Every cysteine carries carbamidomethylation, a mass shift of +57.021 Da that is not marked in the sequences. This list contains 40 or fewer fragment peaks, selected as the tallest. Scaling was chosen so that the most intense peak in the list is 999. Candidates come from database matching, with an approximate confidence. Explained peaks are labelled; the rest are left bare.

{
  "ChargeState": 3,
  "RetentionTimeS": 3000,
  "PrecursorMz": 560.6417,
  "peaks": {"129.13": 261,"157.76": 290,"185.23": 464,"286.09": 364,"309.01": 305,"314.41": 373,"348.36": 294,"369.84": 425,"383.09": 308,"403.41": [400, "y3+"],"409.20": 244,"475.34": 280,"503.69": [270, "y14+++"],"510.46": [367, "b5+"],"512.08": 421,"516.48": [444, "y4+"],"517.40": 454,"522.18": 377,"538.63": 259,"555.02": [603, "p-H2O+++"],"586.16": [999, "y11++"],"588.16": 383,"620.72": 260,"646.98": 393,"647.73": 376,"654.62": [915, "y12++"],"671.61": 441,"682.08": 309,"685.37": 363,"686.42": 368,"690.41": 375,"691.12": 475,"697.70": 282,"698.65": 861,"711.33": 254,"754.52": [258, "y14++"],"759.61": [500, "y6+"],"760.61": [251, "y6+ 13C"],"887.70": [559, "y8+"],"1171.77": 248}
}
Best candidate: DGLSHGLIGADKLVER
ID confidence: 99%
Modified residues: none
Formula: C72H122N22O24
Calculated monoisotopic mass: 1678.9002 Da
Error: +1.8 ppm
Bond coverage: 7 of 15
Measured neutral mass: 1678.903 Da

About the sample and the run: Species sampled: Methylorubrum extorquens PA1. The peptides result from digestion with trypsin. MS instrument: Orbitrap Fusion | fragmentation: HCD. Fragment tolerance: 0.5 m/z.